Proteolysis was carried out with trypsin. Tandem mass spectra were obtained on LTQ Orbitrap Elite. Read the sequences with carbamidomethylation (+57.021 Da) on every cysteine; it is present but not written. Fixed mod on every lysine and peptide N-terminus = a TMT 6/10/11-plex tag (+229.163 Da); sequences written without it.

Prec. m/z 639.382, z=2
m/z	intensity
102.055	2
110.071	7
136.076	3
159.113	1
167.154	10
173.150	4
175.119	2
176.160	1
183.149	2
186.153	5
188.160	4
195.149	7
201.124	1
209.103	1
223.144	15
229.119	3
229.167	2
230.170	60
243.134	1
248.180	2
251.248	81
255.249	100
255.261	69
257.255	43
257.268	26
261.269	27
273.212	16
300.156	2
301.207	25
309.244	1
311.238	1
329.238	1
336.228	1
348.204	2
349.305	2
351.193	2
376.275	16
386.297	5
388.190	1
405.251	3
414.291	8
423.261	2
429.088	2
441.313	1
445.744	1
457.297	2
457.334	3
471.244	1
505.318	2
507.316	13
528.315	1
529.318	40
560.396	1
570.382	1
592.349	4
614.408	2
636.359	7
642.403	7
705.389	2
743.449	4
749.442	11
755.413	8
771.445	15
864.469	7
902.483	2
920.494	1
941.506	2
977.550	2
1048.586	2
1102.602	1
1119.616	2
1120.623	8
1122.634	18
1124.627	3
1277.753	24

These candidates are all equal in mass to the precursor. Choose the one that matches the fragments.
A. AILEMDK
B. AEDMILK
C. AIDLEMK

C, sequence AIDLEMK. Matched fragment ions of the b and y series: 6 for A, 4 for B and 12 for C.

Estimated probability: 99%
Peaks accounted for: 102.055 = immonium E; 230.170 = whole tag; 273.212 = a1; 301.207 = b1; 376.275 = y1; 386.297 = a2; 414.291 = b2; 471.244 = int IDLE; 507.316 = y2; 529.318 = b3; 614.408 = a4; 636.359 = y3; 642.403 = b4; 743.449 = a5; 749.442 = y4; 771.445 = b5; 864.469 = y5; 902.483 = b6; 977.550 = y6; 1277.753 = parent